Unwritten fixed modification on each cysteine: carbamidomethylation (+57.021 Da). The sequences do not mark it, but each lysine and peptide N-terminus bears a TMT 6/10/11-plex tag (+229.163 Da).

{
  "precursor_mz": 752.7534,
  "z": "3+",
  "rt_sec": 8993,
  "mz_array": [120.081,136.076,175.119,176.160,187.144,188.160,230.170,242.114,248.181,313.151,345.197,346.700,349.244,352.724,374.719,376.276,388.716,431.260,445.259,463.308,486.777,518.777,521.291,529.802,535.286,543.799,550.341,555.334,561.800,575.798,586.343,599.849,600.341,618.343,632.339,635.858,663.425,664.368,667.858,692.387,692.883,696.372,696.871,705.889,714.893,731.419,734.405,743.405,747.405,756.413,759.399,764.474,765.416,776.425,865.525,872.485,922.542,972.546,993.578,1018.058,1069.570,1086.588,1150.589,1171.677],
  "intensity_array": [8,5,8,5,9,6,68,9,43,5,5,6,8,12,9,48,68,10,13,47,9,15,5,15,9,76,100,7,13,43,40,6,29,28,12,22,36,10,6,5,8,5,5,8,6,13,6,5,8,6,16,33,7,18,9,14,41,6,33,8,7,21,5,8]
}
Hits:
#1 FRQDLM(ox)NIAGTTLSSK 99%
Modifications: oxidation on M6
Formula: C92[13C]8H168N24[15N]2O30S
Monoisotopic mass: 2255.2349 Da
Mass error: +1.5 ppm
Intensity explained: 59%
Cleavages seen: 12 of 15
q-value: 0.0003
From protein: T-complex protein 1 subunit beta (CCT2, P78371)
Organism: Homo sapiens
Neutral mass: 2255.238 Da
Marked peaks:
- 120.081: imm F
- 230.170: cleaved tag
- 349.244: a1
- 376.276: y1
- 388.716: b4^2+
- 445.259: b5^2+
- 463.308: y2
- 518.777: b6^2+
- 550.341: y3
- 575.798: b7^2+
- 632.339: b8^2+
- 663.425: y4
- 667.858: b9^2+
- 696.372: b10^2+
- 696.871: b10^2+ M+1
- 731.419: precursor-CH4SO^3+
- 759.399: b4-NH3
- 764.474: y5
- 776.425: b4
- 865.525: y6
- 872.485: b5-NH3
- 922.542: y7
- 972.546: b6-CH4SO
- 993.578: y8
- 1086.588: b7-CH4SO
- 1150.589: b7

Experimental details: The sample was obtained from Homo sapiens. Experimental condition: material: lung tissue; clinical group: never-smoker lung adenocarcinoma without EGFR or ALK alteration; extract: tryptic peptides, high-pH reversed-phase fraction, global proteome; fraction: 22. Digestion: trypsin. The measurements used Q Exactive as the mass spectrometer and HCD for fragmentation.